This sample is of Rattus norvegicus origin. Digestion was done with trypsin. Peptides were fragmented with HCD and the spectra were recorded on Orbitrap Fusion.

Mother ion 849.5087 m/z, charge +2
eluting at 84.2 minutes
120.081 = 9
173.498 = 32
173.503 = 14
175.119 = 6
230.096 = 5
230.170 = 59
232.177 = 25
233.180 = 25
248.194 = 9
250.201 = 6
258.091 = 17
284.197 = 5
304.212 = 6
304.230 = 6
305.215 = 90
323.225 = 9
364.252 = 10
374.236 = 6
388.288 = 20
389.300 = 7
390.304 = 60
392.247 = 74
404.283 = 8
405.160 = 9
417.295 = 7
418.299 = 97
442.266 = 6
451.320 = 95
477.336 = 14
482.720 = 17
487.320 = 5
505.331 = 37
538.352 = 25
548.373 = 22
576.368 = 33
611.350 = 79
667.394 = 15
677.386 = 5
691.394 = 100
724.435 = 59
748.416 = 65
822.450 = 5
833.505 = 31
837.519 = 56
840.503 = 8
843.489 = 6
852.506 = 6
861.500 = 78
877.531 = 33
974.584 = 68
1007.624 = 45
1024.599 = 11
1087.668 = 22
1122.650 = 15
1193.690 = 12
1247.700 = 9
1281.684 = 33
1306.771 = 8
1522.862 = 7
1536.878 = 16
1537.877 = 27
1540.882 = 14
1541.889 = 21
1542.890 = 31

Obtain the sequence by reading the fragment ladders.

A neutral mass of 1697.003 Da follows from the precursor at m/z 849.5087 with charge 2+.

In the y series, reading runs from the C-terminus and begins at water plus a proton (19.018):
y1 451.320: +432.302 = K(+304.21)
y2 611.350: +160.030 = C(+57.02)
y3 724.435: +113.085 = L/I
y4 837.519: +113.084 = L/I
y6 1007.624: +170.105 = a gap that could be A + V, or G + L/I
y7 1122.650: +115.026 = D
y8 1193.690: +71.040 = A
y9 1306.771: +113.081 = L/I
Last y ion to whole peptide (MH+): 391.24 = S with the terminal +304.21

For the b series, read from the N-terminus and start from a proton (1.007):
b1 392.247: +391.240 = S with the terminal +304.21
b2 505.331: +113.084 = L/I
b3 576.368: +71.037 = A
b4 691.394: +115.026 = D
b5 748.416: +57.022 = G
b6 861.500: +113.084 = L/I
b7 974.584: +113.084 = L/I
b8 1087.668: +113.084 = L/I
b9 1247.700: +160.032 = C(+57.02)
Delta (MH+ - H2O - last b): 432.30 = K(+304.21)

[TMTpro]-SLADGILLC[Carbamidomethyl]K[TMTpro] is the matched peptide, and its calculated mass is 1697.004 Da. Telling L from I takes more than these masses.

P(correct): 99%
Ions assigned: 451.320 [y1], 611.350 [y2], 724.435 [y3], 837.519 [y4], 1007.624 [y6], 1122.650 [y7], 1193.690 [y8], 1306.771 [y9], 392.247 [b1], 505.331 [b2], 576.368 [b3], 691.394 [b4], 748.416 [b5], 861.500 [b6], 974.584 [b7], 1087.668 [b8], 1247.700 [b9], 487.320 [b2-H2O], 843.489 [b6-H2O], 364.252 [a1], 477.336 [a2], 548.373 [a3], 833.505 [a6], 840.503 [parent-H2O++], 284.197 [internal-GIL], 305.215 [tag ion]
Another precursor seems to contribute: [TMTpro]-IPC[Carbamidomethyl]FPIESK[TMTpro] (2+, m/z 849.99): 538.352 [y2], 667.394 [y3], 822.450 [b4], 877.531 [y5], 1024.599 [y6], 1281.684 [y8]